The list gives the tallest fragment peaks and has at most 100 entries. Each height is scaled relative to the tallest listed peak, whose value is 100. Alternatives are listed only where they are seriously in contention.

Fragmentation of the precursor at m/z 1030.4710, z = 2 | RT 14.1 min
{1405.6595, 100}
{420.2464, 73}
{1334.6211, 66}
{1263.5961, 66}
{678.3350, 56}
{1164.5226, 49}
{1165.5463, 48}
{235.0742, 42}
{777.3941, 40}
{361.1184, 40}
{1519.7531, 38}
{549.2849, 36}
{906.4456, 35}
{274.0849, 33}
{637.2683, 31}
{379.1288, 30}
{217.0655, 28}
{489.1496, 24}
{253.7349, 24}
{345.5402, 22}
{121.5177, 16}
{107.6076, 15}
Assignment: GSM[Oxidation]SYLAAVEEEVEESSVK (near certain, 99%)
Share of listed intensity explained: 79%
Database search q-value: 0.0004
Observed mass: 2058.927 Da
Annotation: 217.07: internal-SM[Oxidation]-H2O | 235.07: internal-SM[Oxidation] | 274.08: b3-H2O | 361.12: b4-H2O | 379.13: b4 | 420.25: y4 | 549.28: y5 | 637.27: b6-H2O | 678.34: y6 | 777.39: y7 | 906.45: y8 | 1164.52: y10 | 1263.60: y11 | 1334.62: y12 | 1405.66: y13

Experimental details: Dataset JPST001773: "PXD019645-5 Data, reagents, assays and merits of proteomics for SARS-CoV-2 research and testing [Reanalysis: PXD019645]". Digestion protease: trypsin. Run on Orbitrap Fusion Lumos.